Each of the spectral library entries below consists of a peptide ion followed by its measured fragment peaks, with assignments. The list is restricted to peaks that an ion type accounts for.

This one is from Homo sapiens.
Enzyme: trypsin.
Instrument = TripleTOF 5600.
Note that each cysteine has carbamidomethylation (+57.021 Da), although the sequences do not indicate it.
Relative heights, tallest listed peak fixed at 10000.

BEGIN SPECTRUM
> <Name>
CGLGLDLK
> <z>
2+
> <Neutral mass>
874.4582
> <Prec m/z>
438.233
86.098 <8071> [imm(L/I)]
133.044 <3015> [a(1)]
147.112 <4888> [y(1)]
218.056 <4219> [b(2)]
260.197 <10000> [y(2)]
331.142 <4219> [b(3)]
488.302 <2861> [y(4)]
545.328 <8701> [y(5)]
616.284 <2444> [b(6)]
658.414 <3445> [y(6)]
711.347 <2444> [b(7)-H2O]
715.434 <4065> [y(7)]
END SPECTRUM
Probability correct: 0.99